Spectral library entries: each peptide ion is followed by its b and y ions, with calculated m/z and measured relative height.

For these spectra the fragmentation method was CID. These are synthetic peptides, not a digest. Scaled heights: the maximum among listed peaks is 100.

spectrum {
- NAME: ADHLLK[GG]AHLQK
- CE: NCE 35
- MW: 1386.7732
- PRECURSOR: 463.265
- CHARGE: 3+
147.113 8 (y1), 187.071 5 (b2), 263.161 8 (y4^2)
275.171 5 (y2), 298.679 5 (y5^2), 324.130 29 (b3)
388.255 24 (y3), 396.722 8 (b6^2), 419.748 37 (y6^2)
432.240 13 (b7^2), 437.214 100 (b4), 476.290 45 (y7^2)
500.770 11 (b8^2), 525.314 21 (y4), 532.832 61 (y8^2)
550.298 16 (b5), 557.312 18 (b9^2), 596.352 24 (y5)
601.362 79 (y9^2), 621.341 45 (b10^2), 658.875 8 (y10^2)
792.436 3 (b6), 838.489 5 (y6)
}

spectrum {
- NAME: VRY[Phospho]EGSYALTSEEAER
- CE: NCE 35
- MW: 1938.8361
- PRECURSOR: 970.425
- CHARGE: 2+
304.162 4 (y2), 375.199 32 (y3), 467.727 3 (y8^2)
499.206 9 (b3), 504.241 37 (y4), 560.247 6 (b9^2)
584.778 3 (y10^2), 610.771 6 (b10^2), 628.249 29 (b4)
633.284 22 (y5), 656.804 6 (y12^2), 685.271 14 (b5)
718.808 3 (b12^2), 720.316 67 (y6), 721.326 5 (y13^2)
772.303 7 (b6), 783.330 2 (b13^2), 818.848 8 (b14^2)
821.364 100 (y7), 883.369 12 (b15^2), 934.448 84 (y8)
935.366 28 (b7), 1005.485 58 (y9), 1006.403 80 (b8)
1119.487 74 (b9), 1168.548 38 (y10), 1220.535 10 (b10)
1255.580 15 (y11), 1307.567 2 (b11), 1312.602 74 (y12)
1436.609 25 (b12), 1441.644 19 (y13), 1565.652 35 (b13)
1636.689 16 (b14), 1684.674 19 (y14), 1765.732 44 (b15)
}

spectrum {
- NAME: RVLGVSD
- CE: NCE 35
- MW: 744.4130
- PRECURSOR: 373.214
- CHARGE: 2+
134.045 14 (y1), 221.077 60 (y2), 256.177 2 (b2)
306.695 5 (b6^2), 426.282 2 (b4), 490.251 3 (y5)
525.351 100 (b5), 612.383 47 (b6)
}

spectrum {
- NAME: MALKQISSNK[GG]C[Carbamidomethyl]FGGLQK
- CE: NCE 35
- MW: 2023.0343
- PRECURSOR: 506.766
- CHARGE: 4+
203.085 5 (b2), 275.171 1 (y2), 316.169 2 (b3)
325.187 3 (y6^2), 343.207 3 (b6^2), 386.723 5 (b7^2)
388.255 3 (y3), 389.198 1 (y9^3), 405.202 1 (y7^2)
405.889 5 (b10^3), 418.208 4 (y10^3), 430.239 1 (b8^2)
444.264 3 (b4), 445.277 7 (y4), 447.219 2 (y11^3)
459.232 6 (b11^3), 484.914 6 (y12^3), 487.260 100 (b9^2)
502.298 4 (y5), 526.271 4 (y8^2), 527.262 4 (b13^3)
546.269 4 (b14^3), 570.298 6 (y14^3), 572.323 3 (b5)
583.293 5 (y9^2), 583.964 4 (b15^3), 608.329 43 (b10^2)
626.809 13 (y10^2), 631.672 63 (y16^3), 649.367 19 (y6)
670.325 18 (y11^2), 685.407 5 (b6), 688.345 3 (b11^2)
726.867 2 (y12^2), 772.439 2 (b7), 790.896 3 (y13^2)
809.397 3 (y7)
}

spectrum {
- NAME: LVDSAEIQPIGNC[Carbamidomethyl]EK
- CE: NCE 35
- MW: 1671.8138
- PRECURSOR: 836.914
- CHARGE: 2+
328.187 2 (b3), 436.186 5 (y3), 486.256 6 (b5)
529.769 1 (y9^2), 550.229 4 (y4), 594.290 1 (y10^2)
607.250 33 (y5), 615.298 13 (b6), 629.808 7 (y11^2)
673.324 2 (y12^2), 720.334 3 (y6), 728.383 28 (b7)
730.838 7 (y13^2), 780.372 2 (y14^2), 817.387 100 (y7)
856.441 28 (b8), 945.446 29 (y8), 953.494 2 (b9)
1058.530 15 (y9), 1066.578 19 (b10), 1123.599 3 (b11)
1187.573 13 (y10), 1237.642 4 (b12), 1258.610 3 (y11)
1345.642 2 (y12), 1397.673 2 (b13), 1460.669 3 (y13)
1526.716 3 (b14)
}

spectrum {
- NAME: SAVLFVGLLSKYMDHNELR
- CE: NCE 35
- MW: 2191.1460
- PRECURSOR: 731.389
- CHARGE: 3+
258.145 9 (b3), 288.203 10 (y2), 334.677 6 (y5^2)
371.229 5 (b4), 392.191 1 (y6^2), 417.246 2 (y3)
457.711 2 (y7^2), 518.297 7 (b5), 531.289 5 (y4)
539.243 5 (y8^2), 603.290 5 (y9^2), 617.366 5 (b6)
639.876 3 (b12^2), 646.806 11 (y10^2), 668.347 15 (y5)
674.387 2 (b7), 703.348 16 (y11^2), 705.397 1 (b13^2)
759.890 10 (y12^2), 783.374 7 (y6), 787.471 3 (b8)
788.401 69 (y13^2), 831.440 3 (b15^2), 837.935 53 (y14^2)
888.461 2 (b16^2), 900.555 3 (b9), 911.469 100 (y15^2)
914.415 4 (y7), 952.982 25 (b17^2), 968.011 68 (y16^2)
987.587 1 (b10), 1009.524 4 (b18^2), 1017.546 21 (y17^2)
1077.478 4 (y8), 1115.682 1 (b11), 1524.813 2 (b14)
}

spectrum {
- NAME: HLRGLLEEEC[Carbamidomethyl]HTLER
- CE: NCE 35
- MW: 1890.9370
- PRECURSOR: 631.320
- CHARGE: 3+
204.129 2 (b3^2), 232.640 2 (b4^2), 251.150 8 (b2)
259.650 3 (y4^2), 289.182 4 (b5^2), 304.162 10 (y2)
328.180 16 (y5^2), 345.724 16 (b6^2), 407.251 7 (b3)
408.195 43 (y6^2), 410.245 39 (b7^2), 417.246 32 (y3)
464.273 32 (b4), 472.716 15 (y7^2), 474.767 37 (b8^2)
518.293 100 (y4), 537.238 23 (y8^2), 539.288 78 (b9^2)
577.357 18 (b5), 601.759 23 (y9^2), 619.303 40 (b10^2)
655.352 72 (y5), 658.301 9 (y10^2), 687.833 37 (b11^2)
690.441 21 (b6), 714.843 3 (y11^2), 738.357 20 (b12^2)
743.354 13 (y12^2), 794.899 15 (b13^2), 815.383 51 (y6)
819.484 61 (b7), 821.404 24 (y13^2), 859.420 74 (b14^2)
877.946 8 (y14^2), 944.425 22 (y7), 948.526 33 (b8)
1073.468 12 (y8), 1077.569 36 (b9), 1202.511 4 (y9)
1237.599 8 (b10), 1374.658 1 (b11)
}

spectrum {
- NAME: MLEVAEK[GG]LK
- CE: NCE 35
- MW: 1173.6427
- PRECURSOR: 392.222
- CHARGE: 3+
130.602 8 (y2^2), 147.113 11 (y1), 245.132 31 (b2)
251.671 7 (y3^2), 260.197 33 (y2), 316.192 7 (y4^2)
351.711 32 (y5^2), 401.245 17 (y6^2), 458.234 10 (b7^2)
465.766 55 (y7^2), 473.243 28 (b4), 502.335 45 (y3)
514.776 4 (b8^2), 522.308 100 (y8^2), 544.280 18 (b5)
631.377 28 (y4), 673.323 8 (b6), 702.414 13 (y5)
801.483 6 (y6)
}